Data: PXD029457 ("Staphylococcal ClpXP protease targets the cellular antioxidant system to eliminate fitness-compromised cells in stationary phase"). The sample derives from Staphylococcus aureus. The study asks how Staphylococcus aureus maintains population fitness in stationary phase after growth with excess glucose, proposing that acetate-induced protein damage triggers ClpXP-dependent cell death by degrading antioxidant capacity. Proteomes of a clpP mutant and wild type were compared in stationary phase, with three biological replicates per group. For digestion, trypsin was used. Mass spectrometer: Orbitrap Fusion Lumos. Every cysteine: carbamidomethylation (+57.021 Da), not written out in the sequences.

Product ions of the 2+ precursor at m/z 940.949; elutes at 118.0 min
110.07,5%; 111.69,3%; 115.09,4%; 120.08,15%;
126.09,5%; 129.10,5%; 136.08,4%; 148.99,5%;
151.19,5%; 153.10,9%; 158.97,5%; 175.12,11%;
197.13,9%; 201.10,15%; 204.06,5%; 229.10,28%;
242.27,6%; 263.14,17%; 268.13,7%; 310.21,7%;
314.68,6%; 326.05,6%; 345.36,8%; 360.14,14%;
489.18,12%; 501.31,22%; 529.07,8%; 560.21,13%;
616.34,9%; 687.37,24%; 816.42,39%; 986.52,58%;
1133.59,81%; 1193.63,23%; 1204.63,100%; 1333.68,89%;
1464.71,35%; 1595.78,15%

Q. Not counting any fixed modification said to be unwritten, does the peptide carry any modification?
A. Modified: yes (acetylation on K9).

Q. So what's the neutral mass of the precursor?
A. 1879.883 Da, the result of (m/z minus 1.00728) times 2.

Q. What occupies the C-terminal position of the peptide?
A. R (arginine).

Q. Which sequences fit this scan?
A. STPMMEAFK[Acetyl]EADNVLR, high, 90%

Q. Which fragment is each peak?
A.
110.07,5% unassigned; 111.69,3% unassigned; 115.09,4% unassigned; 120.08,15% imm. F;
126.09,5% imm. K(ac)-NH3; 129.10,5% unassigned; 136.08,4% unassigned; 148.99,5% unassigned;
151.19,5% unassigned; 153.10,9% unassigned; 158.97,5% unassigned; 175.12,11% y1;
197.13,9% unassigned; 201.10,15% int(PM-CO); 204.06,5% unassigned; 229.10,28% int(PM);
242.27,6% unassigned; 263.14,17% unassigned; 268.13,7% b3-H2O; 310.21,7% unassigned;
314.68,6% unassigned; 326.05,6% unassigned; 345.36,8% unassigned; 360.14,14% int(PMM);
489.18,12% unassigned; 501.31,22% y4; 529.07,8% unassigned; 560.21,13% unassigned;
616.34,9% y5; 687.37,24% y6; 816.42,39% y7; 986.52,58% y8;
1133.59,81% y9; 1193.63,23% unassigned; 1204.63,100% y10; 1333.68,89% y11;
1464.71,35% y12; 1595.78,15% unassigned

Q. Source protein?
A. Cell division protein FtsZ (ftsZ, P0A031), residues 176 to 191; it is shared, with other genes numbering 3.

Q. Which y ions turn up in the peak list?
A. y1, y4, y5, y6, y7, y8, y9, y10, y11 and y12.